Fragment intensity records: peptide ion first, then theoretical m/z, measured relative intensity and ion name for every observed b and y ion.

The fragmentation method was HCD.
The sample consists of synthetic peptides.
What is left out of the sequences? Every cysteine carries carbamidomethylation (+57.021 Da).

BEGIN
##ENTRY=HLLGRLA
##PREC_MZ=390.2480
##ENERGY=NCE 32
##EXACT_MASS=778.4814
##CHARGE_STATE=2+
<529.35, 999> "y5";
<642.43, 809> "y6";
<251.15, 320> "b2";
<416.26, 150> "y4";
<289.18, 40> "b5++";
<203.14, 30> "y2";
<364.23, 20> "b3";
<359.24, 10> "y3"
END

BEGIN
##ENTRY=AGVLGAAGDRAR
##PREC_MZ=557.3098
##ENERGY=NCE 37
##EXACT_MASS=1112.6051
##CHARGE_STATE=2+
<228.13, 999> "b3";
<443.75, 717> "y9++";
<402.26, 505> "y3";
<773.40, 411> "y8";
<175.12, 388> "y1";
<868.46, 317> "b10";
<387.20, 294> "y8++";
<246.16, 270> "y2";
<521.79, 247> "y11++";
<886.49, 188> "y9";
<493.28, 165> "y10++";
<645.34, 118> "y6";
<358.69, 106> "y7++";
<716.38, 106> "y7";
<129.07, 94> "b2";
<574.31, 82> "y5";
<712.36, 82> "b9";
<398.24, 71> "b5";
<469.28, 59> "b6";
<341.22, 35> "b4";
<540.31, 35> "b7";
<939.50, 35> "b11";
<323.17, 24> "y6++";
<434.74, 24> "b10++"
END

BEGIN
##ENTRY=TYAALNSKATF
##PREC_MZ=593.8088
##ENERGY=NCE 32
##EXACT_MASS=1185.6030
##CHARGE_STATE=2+
<265.12, 999> "b2";
<336.16, 619> "b3";
<922.50, 270> "y9";
<667.34, 240> "y6";
<166.09, 220> "y1";
<553.30, 180> "y5";
<407.19, 170> "b4";
<466.27, 170> "y4";
<780.43, 160> "y7";
<851.46, 150> "y8";
<267.13, 130> "y2";
<426.23, 50> "y8++";
<920.48, 50> "b9";
<520.28, 30> "b5";
<390.72, 20> "y7++";
<1021.53, 20> "b10";
<338.17, 10> "y3"
END

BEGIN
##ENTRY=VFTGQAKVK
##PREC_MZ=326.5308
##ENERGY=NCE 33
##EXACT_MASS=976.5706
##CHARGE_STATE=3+
<630.39, 999> "y6";
<445.31, 880> "y4";
<147.11, 677> "y1";
<246.18, 626> "y2";
<374.28, 508> "y3";
<731.44, 440> "y7";
<573.37, 203> "y5";
<366.22, 186> "y7++";
<315.70, 169> "y6++";
<247.14, 119> "b2";
<287.19, 51> "y5++"
END

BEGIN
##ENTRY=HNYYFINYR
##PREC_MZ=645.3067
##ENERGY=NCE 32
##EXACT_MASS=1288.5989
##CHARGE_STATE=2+
<1152.55, 999> "y8";
<1038.50, 929> "y7";
<252.11, 879> "b2";
<875.44, 559> "y6";
<712.38, 340> "y5";
<415.17, 170> "b3";
<175.12, 140> "y1";
<565.31, 140> "y4";
<452.23, 100> "y3";
<578.24, 70> "b4";
<725.30, 60> "b5";
<338.18, 50> "y2";
<838.39, 20> "b6";
<952.43, 20> "b7"
END

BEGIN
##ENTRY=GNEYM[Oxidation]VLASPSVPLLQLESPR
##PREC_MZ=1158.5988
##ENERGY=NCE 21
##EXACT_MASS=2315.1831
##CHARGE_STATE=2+
<1335.76, 999> "y12";
<981.43, 689> "b9";
<1052.61, 649> "y9";
<1422.80, 569> "y13";
<894.40, 460> "b8";
<1493.83, 330> "y14";
<823.37, 270> "b7";
<1264.59, 250> "b12";
<710.28, 210> "b6";
<1606.92, 160> "y15";
<272.17, 140> "y2";
<359.20, 140> "y3";
<601.33, 120> "y5";
<729.39, 110> "y6";
<611.21, 70> "b5";
<488.25, 60> "y4";
<1151.68, 50> "y10";
<842.47, 40> "y7";
<927.01, 40> "y17++";
<1705.98, 40> "y16";
<1008.55, 30> "y18++";
<1238.71, 30> "y11";
<1587.81, 30> "b15";
<1165.52, 20> "b11";
<1715.87, 20> "b16";
<1957.99, 20> "b18";
<464.18, 10> "b4"
END

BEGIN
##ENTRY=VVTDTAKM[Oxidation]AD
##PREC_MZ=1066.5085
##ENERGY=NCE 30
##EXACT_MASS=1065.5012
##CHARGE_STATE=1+
<587.30, 999> "b6";
<480.21, 979> "y4";
<862.43, 559> "b8";
<352.12, 500> "y3";
<516.27, 410> "b5";
<652.30, 410> "y6";
<715.40, 380> "b7";
<551.25, 360> "y5";
<767.32, 350> "y7";
<933.47, 320> "b9"
END

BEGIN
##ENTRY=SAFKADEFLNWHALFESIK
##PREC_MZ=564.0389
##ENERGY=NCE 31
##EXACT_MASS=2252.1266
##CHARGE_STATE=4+
<622.82, 999> "y10++";
<679.37, 999> "y11++";
<623.34, 939> "y5";
<699.03, 929> "y17+++";
<910.45, 929> "y15++";
<807.46, 879> "y7";
<159.08, 869> "b2";
<749.35, 729> "b7";
<472.76, 609> "y8++";
<650.00, 579> "y16+++";
<944.52, 559> "y8";
<147.11, 450> "y1";
<752.90, 390> "y12++";
<565.80, 370> "y9++";
<736.42, 370> "y6";
<896.41, 320> "b8";
<347.23, 280> "y3";
<722.71, 280> "y18+++";
<874.94, 250> "y14++";
<620.30, 240> "b6";
<817.42, 170> "y13++";
<476.27, 150> "y4";
<1130.60, 150> "y9";
<260.20, 140> "y2";
<1244.64, 110> "y10";
<974.50, 100> "y16++";
<505.28, 70> "b5";
<306.14, 40> "b3";
<310.66, 40> "b6++";
<434.24, 40> "b4";
<453.25, 40> "y11+++";
<502.27, 40> "y12+++";
<759.36, 30> "b13++";
<815.90, 30> "b14++";
<1357.73, 30> "y11";
<723.84, 20> "b12++";
<1009.50, 10> "b9"
END

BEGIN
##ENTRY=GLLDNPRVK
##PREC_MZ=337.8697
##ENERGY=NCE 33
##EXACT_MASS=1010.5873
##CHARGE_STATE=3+
<499.34, 999> "y4";
<613.38, 749> "y5";
<728.40, 689> "y6";
<171.11, 120> "b2";
<250.17, 120> "y4++";
<147.11, 110> "y1";
<307.19, 110> "y5++";
<421.25, 80> "y7++";
<402.28, 70> "y3";
<364.71, 60> "y6++";
<246.18, 40> "y2"
END

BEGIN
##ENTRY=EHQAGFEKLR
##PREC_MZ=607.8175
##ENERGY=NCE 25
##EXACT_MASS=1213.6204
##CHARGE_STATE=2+
<948.53, 999> "y8";
<267.11, 890> "b2";
<820.47, 726> "y7";
<543.30, 672> "y9++";
<395.17, 490> "b3";
<749.43, 472> "y6";
<175.12, 127> "y1";
<466.20, 127> "b4";
<416.30, 109> "y3";
<474.77, 109> "y8++";
<692.41, 73> "y5";
<799.34, 73> "b7";
<288.20, 54> "y2";
<545.34, 54> "y4"
END

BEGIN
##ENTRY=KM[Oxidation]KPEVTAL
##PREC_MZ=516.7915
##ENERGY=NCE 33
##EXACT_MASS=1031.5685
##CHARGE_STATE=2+
<203.14, 999> "y2";
<132.10, 969> "y1";
<451.24, 619> "b8++";
<729.40, 539> "b6";
<415.73, 450> "b7++";
<630.33, 390> "b5";
<276.14, 370> "b2";
<830.44, 290> "b7";
<404.23, 260> "b3";
<629.35, 240> "y6";
<304.19, 200> "y3";
<757.45, 190> "y7";
<365.20, 170> "b6++";
<901.48, 170> "b8";
<904.48, 150> "y8";
<315.67, 120> "b5++"
END

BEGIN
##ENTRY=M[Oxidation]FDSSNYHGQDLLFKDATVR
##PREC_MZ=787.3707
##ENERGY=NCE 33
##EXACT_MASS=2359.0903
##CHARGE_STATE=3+
<836.46, 999> "y7";
<446.27, 699> "y4";
<561.30, 699> "y5";
<750.40, 619> "y13++";
<1033.50, 599> "y18++";
<689.39, 579> "y6";
<975.99, 480> "y17++";
<1362.74, 420> "y12";
<949.55, 400> "y8";
<175.12, 340> "y1";
<295.11, 340> "b2";
<681.87, 300> "y12++";
<410.14, 260> "b3";
<932.47, 240> "y16++";
<418.73, 220> "y7++";
<1177.66, 220> "y10";
<1062.63, 200> "y9";
<531.82, 180> "y9++";
<831.93, 180> "y14++";
<1107.03, 180> "y19++";
<649.74, 160> "b11++";
<345.20, 120> "y6++";
<888.96, 100> "y15++";
<375.24, 80> "y3";
<1305.72, 80> "y11";
<475.28, 40> "y8++";
<497.17, 40> "b4";
<861.31, 40> "b7";
<1298.47, 40> "b11"
END

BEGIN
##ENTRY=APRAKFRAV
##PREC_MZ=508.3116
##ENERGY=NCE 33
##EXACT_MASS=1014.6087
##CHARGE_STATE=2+
<414.25, 999> "b7++";
<691.42, 898> "y6";
<424.27, 474> "y7++";
<325.20, 322> "b3";
<449.77, 271> "b8++";
<524.33, 271> "b5";
<620.39, 254> "y5";
<118.09, 203> "y1";
<472.79, 186> "y8++";
<492.29, 186> "y4";
<189.12, 169> "y2";
<169.10, 135> "b2";
<671.40, 119> "b6"
END

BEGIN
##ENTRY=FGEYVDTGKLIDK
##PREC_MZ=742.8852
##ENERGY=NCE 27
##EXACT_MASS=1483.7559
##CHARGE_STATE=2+
<889.50, 999> "y8";
<334.14, 679> "b3";
<988.57, 679> "y9";
<669.35, 490> "y12++";
<262.14, 420> "y2";
<774.47, 400> "y7";
<576.32, 340> "y10++";
<1151.63, 340> "y10";
<205.10, 330> "b2";
<497.20, 320> "b4";
<640.84, 280> "y11++";
<673.42, 210> "y6";
<1223.63, 180> "b11";
<147.11, 170> "y1";
<1338.66, 160> "b12";
<488.31, 150> "y4";
<596.27, 140> "b5";
<1110.55, 140> "b10";
<375.22, 130> "y3";
<711.30, 120> "b6";
<494.79, 50> "y9++";
<997.46, 50> "b9";
<1280.67, 50> "y11";
<1337.69, 50> "y12";
<616.40, 40> "y5";
<812.35, 30> "b7";
<445.25, 20> "y8++";
<869.37, 20> "b8"
END